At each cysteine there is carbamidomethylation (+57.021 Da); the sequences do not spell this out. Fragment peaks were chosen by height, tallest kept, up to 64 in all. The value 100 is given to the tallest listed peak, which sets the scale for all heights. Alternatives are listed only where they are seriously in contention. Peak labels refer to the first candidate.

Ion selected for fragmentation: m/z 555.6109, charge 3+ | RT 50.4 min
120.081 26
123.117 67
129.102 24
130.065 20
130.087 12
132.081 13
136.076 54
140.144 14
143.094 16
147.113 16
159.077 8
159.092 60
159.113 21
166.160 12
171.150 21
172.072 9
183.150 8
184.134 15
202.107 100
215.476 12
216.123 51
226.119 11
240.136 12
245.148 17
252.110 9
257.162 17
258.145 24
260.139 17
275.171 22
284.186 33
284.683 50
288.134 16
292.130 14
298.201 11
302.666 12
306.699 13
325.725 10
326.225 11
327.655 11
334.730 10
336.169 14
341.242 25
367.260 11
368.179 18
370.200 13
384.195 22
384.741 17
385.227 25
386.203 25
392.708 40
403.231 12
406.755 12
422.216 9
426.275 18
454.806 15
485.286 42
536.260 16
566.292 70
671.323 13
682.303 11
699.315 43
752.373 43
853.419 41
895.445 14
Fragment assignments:
* 147.113 = y1 +K
* 275.171 = y2 +Q
* 403.231 = y3 +Q
* 566.292 = y4 +Y
* 752.373 = y5 +W
* 853.419 = y6 +T
* 172.072 = b2 +GN
* 422.216 = b4 +IH
* 536.260 = b5 +N
* 699.315 = b6 +Y
* 129.102 = y1-H2O
* 130.087 = y1-NH3
* 258.145 = y2-NH3
* 386.203 = y3-NH3
* 368.179 = y5-NH3^2+
* 682.303 = b6-NH3
* 895.445 = b8-H2O
* 257.162 = a3
* 671.323 = a6
* 136.076 = Y immonium
* 159.092 = W immonium
Call: GNIHNYLTWYQQK
ID confidence: 99%
Modified residues: none
Formula: C77H109N21O21
Theoretical neutral mass: 1663.8107 Da
Explained intensity: 38%
Bond coverage: 10 of 12
Measured neutral mass: 1663.811 Da

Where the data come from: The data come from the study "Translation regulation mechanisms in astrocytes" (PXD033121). Sample organism: Mus musculus. Proteins were subjected to digestion with trypsin. Fragmentation was carried out by HCD, with Q Exactive HF as the instrument.